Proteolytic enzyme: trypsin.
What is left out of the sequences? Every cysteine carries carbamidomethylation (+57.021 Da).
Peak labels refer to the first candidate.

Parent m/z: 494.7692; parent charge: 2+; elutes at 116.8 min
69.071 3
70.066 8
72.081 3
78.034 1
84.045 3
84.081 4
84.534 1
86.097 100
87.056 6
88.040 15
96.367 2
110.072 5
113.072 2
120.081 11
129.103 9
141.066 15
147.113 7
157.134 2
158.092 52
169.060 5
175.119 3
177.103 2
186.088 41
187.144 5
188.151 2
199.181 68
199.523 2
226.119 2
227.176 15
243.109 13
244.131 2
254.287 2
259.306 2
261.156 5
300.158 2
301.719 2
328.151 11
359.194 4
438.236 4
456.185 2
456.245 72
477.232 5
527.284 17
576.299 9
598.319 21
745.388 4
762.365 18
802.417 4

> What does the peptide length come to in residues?
A total of 9 residues.

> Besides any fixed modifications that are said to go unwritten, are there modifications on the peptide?
Nope.

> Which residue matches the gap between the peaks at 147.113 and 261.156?
Here the gap is 114.043, a match for asparagine (N) with its residue mass of 114.043.

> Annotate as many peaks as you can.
{"72.081": "imm(V)", "84.045": "imm(E-18)", "84.081": "imm(K-17)", "86.097": "imm(L/I)", "87.056": "imm(N)", "129.103": "y(1)-18", "147.113": "y(1)", "199.181": "a(2)", "227.176": "b(2)", "244.131": "y(2)-17", "261.156": "y(2)", "300.158": "int. LGE", "477.232": "y(4)", "576.299": "y(5)", "762.365": "y(7)"}

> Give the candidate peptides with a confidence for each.
ILGEVSENK, 99%
Probable co-eluting peptide: NAGFAAPPDK [z=2] - b(2) 186.088, b(3) 243.109, y(3) 359.194, y(4) 456.245, y(5) 527.284, y(6) 598.319, y(7) 745.388